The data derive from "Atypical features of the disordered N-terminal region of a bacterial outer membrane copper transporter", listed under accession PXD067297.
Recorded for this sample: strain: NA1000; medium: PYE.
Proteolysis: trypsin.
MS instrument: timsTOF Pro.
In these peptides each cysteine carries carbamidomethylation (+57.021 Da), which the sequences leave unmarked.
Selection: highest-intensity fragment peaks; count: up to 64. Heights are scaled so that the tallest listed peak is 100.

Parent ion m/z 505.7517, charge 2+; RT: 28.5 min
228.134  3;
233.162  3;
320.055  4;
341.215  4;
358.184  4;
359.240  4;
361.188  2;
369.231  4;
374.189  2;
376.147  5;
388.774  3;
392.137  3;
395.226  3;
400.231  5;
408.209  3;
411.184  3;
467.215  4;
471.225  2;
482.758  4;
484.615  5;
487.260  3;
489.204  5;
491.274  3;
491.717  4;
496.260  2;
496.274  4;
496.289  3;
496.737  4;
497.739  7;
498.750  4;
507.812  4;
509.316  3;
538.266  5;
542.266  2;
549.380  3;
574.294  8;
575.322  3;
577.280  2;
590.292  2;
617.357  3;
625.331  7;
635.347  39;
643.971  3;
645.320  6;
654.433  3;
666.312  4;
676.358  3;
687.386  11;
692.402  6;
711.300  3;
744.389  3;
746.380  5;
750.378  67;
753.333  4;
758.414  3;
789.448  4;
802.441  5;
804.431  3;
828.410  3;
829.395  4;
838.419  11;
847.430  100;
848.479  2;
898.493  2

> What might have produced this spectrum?
YPDEFIAR (0.90)

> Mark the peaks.
y7 = 847.43, y6 = 750.38, y5 = 635.35, b3 = 376.15, y3 = 359.24

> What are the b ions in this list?
b3.

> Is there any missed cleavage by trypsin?
Missed sites: 0.

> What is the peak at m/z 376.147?
The signal at m/z 376.147 corresponds to b3, namely the first 3 residues (YPD), charge 1+.

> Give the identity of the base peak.
m/z 847.430 is y7: the last 7 residues (PDEFIAR), charge 1+.